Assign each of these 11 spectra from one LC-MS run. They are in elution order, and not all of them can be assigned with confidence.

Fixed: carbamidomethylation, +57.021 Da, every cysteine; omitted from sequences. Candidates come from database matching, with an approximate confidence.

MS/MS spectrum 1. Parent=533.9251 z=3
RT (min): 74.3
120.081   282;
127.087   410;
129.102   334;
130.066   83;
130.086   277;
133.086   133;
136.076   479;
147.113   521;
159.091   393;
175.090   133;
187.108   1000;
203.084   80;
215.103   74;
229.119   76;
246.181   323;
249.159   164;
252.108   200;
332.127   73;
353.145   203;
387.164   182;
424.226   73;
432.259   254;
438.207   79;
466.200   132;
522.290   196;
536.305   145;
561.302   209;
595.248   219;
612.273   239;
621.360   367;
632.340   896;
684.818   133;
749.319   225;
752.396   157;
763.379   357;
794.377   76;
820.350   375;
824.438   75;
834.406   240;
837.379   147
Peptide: [Carbamyl]-DVNHEKAMAEWVK (confidence 65%) or DVNHEK[Carbamyl]AMAEWVK (confidence 30%)
Protein: Splicing regulator SDE2 (SDE2, Q6IQ49)
Labelled peaks (best match): [(147.113, "y1"), (246.181, "y2"), (432.259, "y3"), (561.302, "y4"), (632.340, "y5"), (763.379, "y6"), (837.379, "b7"), (129.102, "y1-H2O"), (130.086, "y1-NH3"), (749.319, "b6-NH3"), (820.350, "b7-NH3"), (175.090, "int AM-CO"), (203.084, "int AM"), (252.108, "int NH"), (332.127, "int MAE"), (387.164, "int AEW"), (159.091, "immonium W")]

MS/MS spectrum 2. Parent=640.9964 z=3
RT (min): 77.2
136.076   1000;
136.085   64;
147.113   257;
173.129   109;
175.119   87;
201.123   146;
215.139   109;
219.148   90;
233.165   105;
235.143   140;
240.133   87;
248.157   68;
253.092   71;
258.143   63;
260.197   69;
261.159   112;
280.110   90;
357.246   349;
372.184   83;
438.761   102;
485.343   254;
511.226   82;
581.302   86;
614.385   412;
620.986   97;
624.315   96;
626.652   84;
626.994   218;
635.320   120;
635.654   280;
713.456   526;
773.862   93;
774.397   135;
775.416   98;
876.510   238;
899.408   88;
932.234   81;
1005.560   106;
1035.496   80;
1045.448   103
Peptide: [Carbamyl]-SDKHLYEEYVEKPLK (confidence 99%)
Molecular formula: C87H133N21O28; Theoretical neutral mass: 1919.9629 Da; Backbone bonds with an ion: 11 of 14; Protein: Bromodomain-containing protein 7 (BRD7, Q9NPI1)
Labelled peaks: [(147.113, "y1"), (260.197, "y2"), (357.246, "y3"), (485.343, "y4"), (614.385, "y5"), (713.456, "y6"), (876.510, "y7"), (438.761, "y7²⁺"), (1005.560, "y8"), (774.397, "y12²⁺"), (511.226, "b4"), (624.315, "b5"), (1045.448, "b8"), (773.862, "b12-H2O²⁺"), (635.320, "parent-NH3³⁺"), (240.133, "int EK-H2O"), (258.143, "int EK"), (136.076, "immonium Y")]

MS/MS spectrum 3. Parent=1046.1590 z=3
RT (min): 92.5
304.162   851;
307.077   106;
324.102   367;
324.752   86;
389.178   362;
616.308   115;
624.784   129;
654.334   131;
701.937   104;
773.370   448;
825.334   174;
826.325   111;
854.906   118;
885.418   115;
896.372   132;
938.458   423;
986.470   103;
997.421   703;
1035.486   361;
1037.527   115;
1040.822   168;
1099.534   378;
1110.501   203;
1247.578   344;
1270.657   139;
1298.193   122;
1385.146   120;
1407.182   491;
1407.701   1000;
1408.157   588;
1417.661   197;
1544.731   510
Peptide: YCPYQNIKPQHYPSIHITAYENDER (confidence 90%)
Molecular formula: C140H202N38O43S; Theoretical neutral mass: 3135.4509 Da; Backbone bonds with an ion: 11 of 24; Protein: Prolyl endopeptidase-like (PREPL, Q4J6C6)
Labelled peaks: [(304.162, "y2"), (825.334, "y6"), (896.372, "y7"), (997.421, "y8"), (1110.501, "y9"), (1247.578, "y10"), (1544.731, "y13"), (1035.486, "y17²⁺"), (1099.534, "y18²⁺"), (1407.182, "y23²⁺"), (938.458, "y23³⁺"), (324.102, "b2"), (826.325, "b6"), (1408.157, "b23-H2O²⁺"), (616.308, "int PYQNI")]

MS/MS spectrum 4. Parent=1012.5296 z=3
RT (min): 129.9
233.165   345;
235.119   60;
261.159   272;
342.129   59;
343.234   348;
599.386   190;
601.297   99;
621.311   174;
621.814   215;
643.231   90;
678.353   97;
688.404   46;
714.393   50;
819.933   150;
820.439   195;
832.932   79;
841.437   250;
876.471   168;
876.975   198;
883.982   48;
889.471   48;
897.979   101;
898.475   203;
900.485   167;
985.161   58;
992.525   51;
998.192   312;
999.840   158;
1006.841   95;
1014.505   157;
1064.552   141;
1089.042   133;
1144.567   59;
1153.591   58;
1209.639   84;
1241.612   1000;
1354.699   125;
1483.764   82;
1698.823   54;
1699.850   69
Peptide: [Carbamyl]-FLEGKIKPHLMSQELPEDWDKQPVK (confidence 90%)
Molecular formula: C138H215N35O40S; Theoretical neutral mass: 3034.5586 Da; Backbone bonds with an ion: 10 of 24; Protein: Protein disulfide-isomerase (P4HB, P07237)
Labelled peaks: [(343.234, "y3"), (599.386, "y5"), (900.485, "y7"), (1144.567, "y9"), (1241.612, "y10"), (621.311, "y10²⁺"), (1354.699, "y11"), (1483.764, "y12"), (1698.823, "y14"), (1089.042, "y18²⁺"), (1209.639, "y20²⁺"), (841.437, "b14²⁺"), (897.979, "b15²⁺"), (601.297, "b5-NH3"), (714.393, "b6-NH3"), (832.932, "b14-NH3²⁺"), (889.471, "b15-NH3²⁺"), (1006.841, "parent-NH3³⁺"), (235.119, "int PH"), (342.129, "int PED"), (643.231, "int PEDWD"), (621.814, "y10²⁺ M+1"), (898.475, "b15²⁺ M+1")]

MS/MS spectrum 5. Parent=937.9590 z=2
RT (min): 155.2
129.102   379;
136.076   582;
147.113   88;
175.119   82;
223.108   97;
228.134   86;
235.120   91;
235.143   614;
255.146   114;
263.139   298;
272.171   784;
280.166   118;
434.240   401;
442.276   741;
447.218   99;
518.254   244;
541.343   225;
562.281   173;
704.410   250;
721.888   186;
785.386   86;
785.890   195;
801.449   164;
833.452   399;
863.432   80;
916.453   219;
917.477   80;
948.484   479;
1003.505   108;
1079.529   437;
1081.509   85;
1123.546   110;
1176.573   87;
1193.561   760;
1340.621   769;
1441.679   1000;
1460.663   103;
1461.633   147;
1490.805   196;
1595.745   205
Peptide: [Carbamyl]-YVKTFNMDEYVGLPR (confidence 98%)
Molecular formula: C85H127N21O25S; Theoretical neutral mass: 1873.9033 Da; Backbone bonds with an ion: 12 of 14
Labelled peaks: [(175.119, "y1"), (272.171, "y2"), (442.276, "y4"), (541.343, "y5"), (704.410, "y6"), (833.452, "y7"), (948.484, "y8"), (1079.529, "y9"), (1193.561, "y10"), (1340.621, "y11"), (1441.679, "y12"), (785.386, "y13²⁺"), (434.240, "b3"), (255.146, "y2-NH3"), (518.254, "b4-NH3"), (235.143, "int YV-CO"), (263.139, "int YV"), (136.076, "immonium Y")]

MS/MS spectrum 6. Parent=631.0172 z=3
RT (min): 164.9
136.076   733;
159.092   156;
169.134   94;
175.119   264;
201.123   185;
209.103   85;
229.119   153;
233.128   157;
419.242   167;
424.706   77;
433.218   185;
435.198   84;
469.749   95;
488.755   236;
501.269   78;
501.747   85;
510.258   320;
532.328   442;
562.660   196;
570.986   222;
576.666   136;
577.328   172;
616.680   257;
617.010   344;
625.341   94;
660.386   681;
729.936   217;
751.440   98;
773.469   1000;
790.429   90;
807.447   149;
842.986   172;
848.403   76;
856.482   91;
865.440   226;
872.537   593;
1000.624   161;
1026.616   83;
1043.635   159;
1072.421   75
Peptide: [Carbamyl]-YPEHAIHKVLQLMLR (confidence 98%)
Molecular formula: C86H139N25O21S; Theoretical neutral mass: 1890.0298 Da; Backbone bonds with an ion: 9 of 14; Protein: DNA replication licensing factor MCM5 (MCM5, P33992)
Labelled peaks: [(175.119, "y1"), (419.242, "y3"), (532.328, "y4"), (660.386, "y5"), (773.469, "y6"), (872.537, "y7"), (1000.624, "y8"), (729.936, "y12²⁺"), (842.986, "y14²⁺"), (510.258, "b8²⁺"), (501.747, "b8-NH3²⁺"), (625.341, "parent-NH3³⁺"), (209.103, "int HA"), (435.198, "int PEHA"), (136.076, "immonium Y")]

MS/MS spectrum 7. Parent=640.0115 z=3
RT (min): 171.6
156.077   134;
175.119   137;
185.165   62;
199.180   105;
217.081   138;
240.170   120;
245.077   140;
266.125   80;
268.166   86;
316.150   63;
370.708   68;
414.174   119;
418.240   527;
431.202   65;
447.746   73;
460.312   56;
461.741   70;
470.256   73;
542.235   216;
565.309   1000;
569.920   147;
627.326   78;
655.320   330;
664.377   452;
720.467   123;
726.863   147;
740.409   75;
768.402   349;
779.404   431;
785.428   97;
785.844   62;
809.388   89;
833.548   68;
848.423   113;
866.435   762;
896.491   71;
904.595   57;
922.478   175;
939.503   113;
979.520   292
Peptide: FEHQLIK[Carbamyl]LSDVFGSVR (confidence 99%)
Molecular formula: C87H136N24O25; Theoretical neutral mass: 1917.0108 Da; Backbone bonds with an ion: 11 of 15; Protein: General transcription factor 3C polypeptide 4 (GTF3C4, Q9UKN8)
Labelled peaks: [(175.119, "y1"), (418.240, "y4"), (565.309, "y5"), (664.377, "y6"), (779.404, "y7"), (866.435, "y8"), (979.520, "y9"), (414.174, "b3"), (542.235, "b4"), (655.320, "b5"), (768.402, "b6"), (939.503, "b7"), (470.256, "b7²⁺"), (848.423, "y8-H2O"), (922.478, "b7-NH3"), (461.741, "b7-NH3²⁺"), (627.326, "a5"), (740.409, "a6"), (266.125, "int HQ"), (316.150, "int LSD")]

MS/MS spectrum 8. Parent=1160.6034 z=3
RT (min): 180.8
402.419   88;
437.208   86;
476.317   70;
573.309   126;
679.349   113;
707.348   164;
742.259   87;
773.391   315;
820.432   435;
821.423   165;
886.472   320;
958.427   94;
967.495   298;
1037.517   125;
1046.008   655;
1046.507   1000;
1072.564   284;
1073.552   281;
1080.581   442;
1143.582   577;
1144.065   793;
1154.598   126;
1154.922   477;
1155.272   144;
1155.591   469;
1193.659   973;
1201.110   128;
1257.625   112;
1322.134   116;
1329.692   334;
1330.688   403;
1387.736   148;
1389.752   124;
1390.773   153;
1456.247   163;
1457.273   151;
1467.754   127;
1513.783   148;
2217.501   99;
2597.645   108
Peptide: VQVQDHLFLIPVPHSSDTHSVAWLAEQAAQR (confidence 90%)
Molecular formula: C156H239N45O46; Theoretical neutral mass: 3478.7746 Da; Backbone bonds with an ion: 12 of 30; Protein: Tonsoku-like protein (TONSL, Q96HA7)
Labelled peaks: [(573.309, "y5"), (773.391, "y7"), (886.472, "y8"), (1072.564, "y9"), (1143.582, "y10"), (1329.692, "y12"), (1046.008, "y19²⁺"), (1144.065, "y21²⁺"), (1330.688, "y24²⁺"), (707.348, "b6"), (820.432, "b7"), (967.495, "b8"), (1080.581, "b9"), (1193.659, "b10"), (679.349, "a6"), (1154.598, "parent-H2O³⁺"), (1154.922, "parent-NH3³⁺"), (1046.507, "y19²⁺ M+1")]

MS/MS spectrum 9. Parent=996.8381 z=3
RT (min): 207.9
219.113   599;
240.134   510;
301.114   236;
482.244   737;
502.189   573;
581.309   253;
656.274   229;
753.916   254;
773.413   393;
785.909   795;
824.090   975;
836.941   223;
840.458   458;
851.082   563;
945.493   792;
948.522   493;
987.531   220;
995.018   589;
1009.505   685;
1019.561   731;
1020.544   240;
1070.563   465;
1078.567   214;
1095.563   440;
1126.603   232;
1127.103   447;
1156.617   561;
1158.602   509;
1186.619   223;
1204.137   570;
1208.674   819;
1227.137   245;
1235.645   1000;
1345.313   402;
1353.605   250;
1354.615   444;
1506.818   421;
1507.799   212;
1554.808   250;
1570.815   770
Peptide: AFADNPGPMVVFATPGM[Oxidation]LHAGQSLQIFR (confidence 90%)
Molecular formula: C135H206N36O37S2; Theoretical neutral mass: 2987.4786 Da; Backbone bonds with an ion: 9 of 27; Protein: Integrator complex subunit 11 (INTS11, Q5TA45)
Labelled peaks: [(948.522, "y8"), (1019.561, "y9"), (1156.617, "y10"), (1570.815, "y14"), (785.909, "y14²⁺"), (945.493, "y17²⁺"), (995.018, "y18²⁺"), (1158.602, "y21²⁺"), (1235.645, "y23²⁺"), (219.113, "b2"), (1506.818, "y14-CH4SO"), (753.916, "y14-CH4SO²⁺"), (1126.603, "y21-CH4SO²⁺"), (1227.137, "y23-NH3²⁺"), (502.189, "b5-NH3"), (656.274, "b7-NH3"), (301.114, "int ADN"), (482.244, "int PGPMV"), (581.309, "int PGPMVV"), (1127.103, "y21-CH4SO²⁺ M+1")]

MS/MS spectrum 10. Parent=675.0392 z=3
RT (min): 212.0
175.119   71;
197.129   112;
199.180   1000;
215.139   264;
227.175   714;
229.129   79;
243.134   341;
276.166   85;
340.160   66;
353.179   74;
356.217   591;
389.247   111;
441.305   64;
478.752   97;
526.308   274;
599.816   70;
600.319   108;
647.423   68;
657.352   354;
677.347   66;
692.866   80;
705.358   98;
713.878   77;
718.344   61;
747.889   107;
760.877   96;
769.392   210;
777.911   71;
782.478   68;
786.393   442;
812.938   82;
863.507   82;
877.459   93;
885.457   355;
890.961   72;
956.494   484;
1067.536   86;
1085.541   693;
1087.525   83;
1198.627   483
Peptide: LLEIQGK[Carbamyl]IEAVEMHLTR (confidence 75%) or [Carbamyl]-LLEIQGKIEAVEMHLTR (confidence 25%)
Protein: General transcription factor 3C polypeptide 4 (GTF3C4, Q9UKN8)
Labelled peaks (best match): [(175.119, "y1"), (276.166, "y2"), (389.247, "y3"), (526.308, "y4"), (657.352, "y5"), (786.393, "y6"), (885.457, "y7"), (956.494, "y8"), (478.752, "y8²⁺"), (1085.541, "y9"), (1198.627, "y10"), (599.816, "y10²⁺"), (713.878, "y12²⁺"), (777.911, "y13²⁺"), (227.175, "b2"), (356.217, "b3"), (1067.536, "y9-H2O"), (705.358, "y12-NH3²⁺"), (769.392, "y13-NH3²⁺"), (199.180, "a2"), (197.129, "int LT-H2O"), (215.139, "int LT"), (229.129, "int GK[Carbamyl]"), (243.134, "int LE")]

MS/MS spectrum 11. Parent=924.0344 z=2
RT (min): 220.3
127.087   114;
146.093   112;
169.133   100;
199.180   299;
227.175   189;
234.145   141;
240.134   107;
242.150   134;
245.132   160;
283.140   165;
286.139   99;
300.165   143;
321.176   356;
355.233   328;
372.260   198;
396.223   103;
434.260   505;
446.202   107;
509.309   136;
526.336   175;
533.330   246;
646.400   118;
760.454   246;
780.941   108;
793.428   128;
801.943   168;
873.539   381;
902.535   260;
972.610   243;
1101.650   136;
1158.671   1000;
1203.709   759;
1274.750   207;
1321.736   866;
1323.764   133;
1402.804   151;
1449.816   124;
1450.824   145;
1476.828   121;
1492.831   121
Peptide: LLQK[Carbamyl]YGEVLNLVLSSK (confidence 98%)
Molecular formula: C84H143N21O25; Theoretical neutral mass: 1846.0564 Da; Backbone bonds with an ion: 12 of 15; Protein: DnaJ homolog subfamily C member 17 (DNAJC17, Q9NVM6)
Labelled peaks: [(234.145, "y2"), (321.176, "y3"), (434.260, "y4"), (533.330, "y5"), (760.454, "y7"), (873.539, "y8"), (972.610, "y9"), (1101.650, "y10"), (1158.671, "y11"), (1321.736, "y12"), (1492.831, "y13"), (227.175, "b2"), (355.233, "b3"), (526.336, "b4"), (801.943, "y14-H2O²⁺"), (509.309, "b4-NH3"), (199.180, "a2"), (242.150, "int LQ"), (286.139, "int GEV"), (300.165, "int QK[Carbamyl]")]

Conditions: Sample species: Homo sapiens. Sample details: strain: LoVo. Enzyme: trypsin. The spectra were recorded with HCD fragmentation.